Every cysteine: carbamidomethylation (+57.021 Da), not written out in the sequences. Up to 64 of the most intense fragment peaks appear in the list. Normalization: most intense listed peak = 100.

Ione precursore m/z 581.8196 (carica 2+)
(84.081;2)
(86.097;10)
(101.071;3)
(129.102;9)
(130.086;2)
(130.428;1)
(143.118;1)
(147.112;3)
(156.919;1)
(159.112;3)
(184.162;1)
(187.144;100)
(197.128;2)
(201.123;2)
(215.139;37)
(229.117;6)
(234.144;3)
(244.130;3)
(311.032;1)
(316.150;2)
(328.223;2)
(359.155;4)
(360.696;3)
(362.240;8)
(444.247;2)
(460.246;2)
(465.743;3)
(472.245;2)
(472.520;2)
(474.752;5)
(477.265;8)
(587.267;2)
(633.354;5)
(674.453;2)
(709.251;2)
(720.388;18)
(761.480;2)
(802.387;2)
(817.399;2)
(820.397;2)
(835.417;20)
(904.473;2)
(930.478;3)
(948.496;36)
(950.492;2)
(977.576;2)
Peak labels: 147.11 -> y1 +K; 234.14 -> y2 +S; 362.24 -> y3 +K; 477.27 -> y4 +D; 633.35 -> y6 +GV; 720.39 -> y7 +S; 360.70 -> y7(2+); 835.42 -> y8 +D; 948.50 -> y9 +L; 474.75 -> y9(2+); 215.14 -> b2 +TI; 328.22 -> b3 +L; 129.10 -> y1-H2O; 130.09 -> y1-NH3; 817.40 -> y8-H2O; 465.74 -> y9-H2O(2+); 197.13 -> b2-H2O; 187.14 -> a2; 201.12 -> internal LD-CO; 229.12 -> internal LD; 244.13 -> internal DK; 316.15 -> internal LDS; 359.16 -> internal DSGV; 84.08 -> imm(K-NH3); 86.10 -> imm(L/I)
Peptide: TILDSGVDKSK (firm)
Error: +0.5 ppm | Matched intensity: 88% | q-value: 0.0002 | Order not shown by the fragments: T1-I2, G6-V7

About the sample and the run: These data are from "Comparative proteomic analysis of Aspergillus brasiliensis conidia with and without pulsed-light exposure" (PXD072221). The sample was prepared from Aspergillus brasiliensis CBS 101740. Conditions of this sample: strain: CBS 101740; material: conidia; treatment: pulsed light; dose: 1.24 J/cm2. Proteolysis: trypsin. The measurements were made on Q Exactive HF.